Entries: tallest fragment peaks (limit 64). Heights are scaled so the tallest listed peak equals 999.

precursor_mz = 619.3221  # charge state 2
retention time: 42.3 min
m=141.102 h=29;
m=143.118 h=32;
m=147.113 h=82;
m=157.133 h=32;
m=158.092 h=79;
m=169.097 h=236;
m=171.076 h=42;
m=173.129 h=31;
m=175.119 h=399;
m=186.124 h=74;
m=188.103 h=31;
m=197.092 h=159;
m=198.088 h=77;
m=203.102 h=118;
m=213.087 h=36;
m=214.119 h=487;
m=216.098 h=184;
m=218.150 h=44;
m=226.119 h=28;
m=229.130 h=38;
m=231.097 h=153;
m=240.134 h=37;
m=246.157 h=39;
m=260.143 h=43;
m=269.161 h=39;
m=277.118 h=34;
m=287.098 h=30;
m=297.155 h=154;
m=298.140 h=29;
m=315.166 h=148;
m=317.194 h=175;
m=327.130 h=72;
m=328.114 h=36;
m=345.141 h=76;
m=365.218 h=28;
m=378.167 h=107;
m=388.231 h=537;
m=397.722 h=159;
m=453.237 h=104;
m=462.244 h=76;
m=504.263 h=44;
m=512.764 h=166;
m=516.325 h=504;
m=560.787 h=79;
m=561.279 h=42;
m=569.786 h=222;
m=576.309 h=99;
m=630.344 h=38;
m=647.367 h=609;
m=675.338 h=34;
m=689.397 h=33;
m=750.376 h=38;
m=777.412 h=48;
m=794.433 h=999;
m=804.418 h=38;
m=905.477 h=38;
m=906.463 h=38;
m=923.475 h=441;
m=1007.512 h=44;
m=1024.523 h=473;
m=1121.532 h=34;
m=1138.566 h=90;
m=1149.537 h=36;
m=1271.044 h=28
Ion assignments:
175.119,y1
246.157,y2
317.194,y3
388.231,y4
516.325,y5
647.367,y6
794.433,y7
397.722,y7++
923.475,y8
462.244,y8++
1024.523,y9
512.764,y9++
1138.566,y10
569.786,y10++
214.119,b2
315.166,b3
158.092,y1-NH3
229.130,y2-NH3
630.344,y6-NH3
777.412,y7-NH3
905.477,y8-H2O
453.237,y8-H2O++
1121.532,y10-NH3
560.787,y10-H2O++
561.279,y10-NH3++
197.092,b2-NH3
297.155,b3-H2O
298.140,b3-NH3
186.124,a2
188.103,int. NT-CO
198.088,int. NT-H2O
203.102,int. TE-CO
213.087,int. TE-H2O
216.098,int. NT
231.097,int. TE
260.143,int. MK
277.118,int. EF
327.130,int. NTE-H2O
345.141,int. NTE
378.167,int. TEF
First choice: VNTEFMKAAAR
Conf.: 99%
Other candidates: none in contention
PTMs: none
Chemical formula: C53H88N16O16S
Calculated monoisotopic mass: 1236.6285 Da
Precursor mass error: +0.9 ppm
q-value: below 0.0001
Protein: Tripeptidyl-peptidase 1 (TPP1, F6TJX5)
Organism: Equus caballus
Precursor neutral mass: 1236.630 Da
Order taken from the database: none

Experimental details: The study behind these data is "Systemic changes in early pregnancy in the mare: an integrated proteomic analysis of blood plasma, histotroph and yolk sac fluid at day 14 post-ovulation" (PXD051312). The sample was prepared from Equus caballus. Protease used: trypsin. The experiment used HCD for fragmentation.